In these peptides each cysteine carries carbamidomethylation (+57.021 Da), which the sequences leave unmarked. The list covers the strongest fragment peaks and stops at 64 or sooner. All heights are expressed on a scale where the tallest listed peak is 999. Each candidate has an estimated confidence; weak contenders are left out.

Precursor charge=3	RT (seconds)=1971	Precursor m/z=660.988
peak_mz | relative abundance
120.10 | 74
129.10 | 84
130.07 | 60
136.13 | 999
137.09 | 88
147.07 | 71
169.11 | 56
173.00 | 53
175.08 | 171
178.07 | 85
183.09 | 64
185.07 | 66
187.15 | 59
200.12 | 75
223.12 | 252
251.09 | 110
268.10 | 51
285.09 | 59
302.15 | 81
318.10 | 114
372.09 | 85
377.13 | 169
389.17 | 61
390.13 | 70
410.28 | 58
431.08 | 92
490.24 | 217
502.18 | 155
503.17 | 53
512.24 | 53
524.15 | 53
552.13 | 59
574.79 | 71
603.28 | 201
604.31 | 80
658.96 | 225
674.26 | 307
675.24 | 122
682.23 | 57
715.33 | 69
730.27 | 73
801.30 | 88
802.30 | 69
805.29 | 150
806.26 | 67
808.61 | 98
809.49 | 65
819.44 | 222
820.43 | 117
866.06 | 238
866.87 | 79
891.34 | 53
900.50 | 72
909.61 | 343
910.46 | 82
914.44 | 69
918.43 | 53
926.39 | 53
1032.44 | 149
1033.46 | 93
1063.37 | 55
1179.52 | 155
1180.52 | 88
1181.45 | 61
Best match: YSDGEIHFNLMALISDR
Estimated probability: 0.99
Formula: C87H133N23O28S
Calculated monoisotopic mass: 1979.9411 Da
Explained intensity: 61%
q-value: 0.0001
Taxon: Drosophila melanogaster
Neutral mass: 1979.942 Da
Peaks accounted for: 120.10 [imm F], 136.13 [imm Y], 175.08 [y1+], 223.12 [a2+], 251.09 [b2+], 302.15 [y5++], 377.13 [y3+], 490.24 [y4+], 552.13 [b5+], 603.28 [y5+], 604.31 [y5+ 13C], 658.96 [y11++], 674.26 [y6+], 675.24 [y6+ 13C], 715.33 [y12++], 805.29 [y7+], 806.26 [y7+ 13C], 808.61 [y14++], 866.06 [y15++], 909.61 [y16++], 918.43 [y8+], 1032.44 [y9+], 1033.46 [y9+ 13C], 1063.37 [b9+], 1179.52 [y10+], 1180.52 [y10+ 13C]

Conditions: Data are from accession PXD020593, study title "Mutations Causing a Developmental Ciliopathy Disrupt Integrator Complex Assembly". The study covers Drosophila melanogaster and Homo sapiens. The sample: strain: S2. Digested with trypsin. Spectra from Orbitrap Fusion. The fragment scans are low resolution (about ±0.5 m/z).